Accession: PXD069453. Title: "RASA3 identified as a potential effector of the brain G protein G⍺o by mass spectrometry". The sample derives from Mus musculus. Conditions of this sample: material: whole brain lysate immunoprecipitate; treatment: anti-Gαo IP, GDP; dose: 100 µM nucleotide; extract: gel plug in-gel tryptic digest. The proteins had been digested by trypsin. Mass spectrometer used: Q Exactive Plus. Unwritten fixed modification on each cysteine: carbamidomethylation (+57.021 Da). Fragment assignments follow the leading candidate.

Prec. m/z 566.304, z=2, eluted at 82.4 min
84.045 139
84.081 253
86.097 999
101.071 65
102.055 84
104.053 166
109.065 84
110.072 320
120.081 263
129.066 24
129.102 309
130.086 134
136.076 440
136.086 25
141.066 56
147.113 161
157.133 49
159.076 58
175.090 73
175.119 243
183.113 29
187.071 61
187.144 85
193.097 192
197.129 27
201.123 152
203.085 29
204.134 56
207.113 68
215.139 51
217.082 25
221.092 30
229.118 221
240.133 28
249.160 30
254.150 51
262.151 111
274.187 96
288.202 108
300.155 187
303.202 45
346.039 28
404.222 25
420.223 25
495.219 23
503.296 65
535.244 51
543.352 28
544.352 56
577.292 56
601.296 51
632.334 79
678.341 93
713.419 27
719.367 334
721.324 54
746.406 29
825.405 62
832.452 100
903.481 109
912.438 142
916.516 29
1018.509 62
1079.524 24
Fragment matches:
84.05,E-H2O immonium
86.10,L/I immonium
101.07,Q immonium
102.06,E immonium
175.12,y1+
201.12,a2+
229.12,b2+
300.16,b3+
404.22,y3+
503.30,y4+
632.33,y5+
719.37,y6+
832.45,y7+
903.48,y8+
1018.51,y9+
Sequences that fit:
#1 IDALSEVTQR - 0.99
Modifications: none
Theoretical neutral mass: 1130.5932 Da
Matched intensity: 40%
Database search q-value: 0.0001
Protein's organism: Mus musculus
Measured neutral mass: 1130.593 Da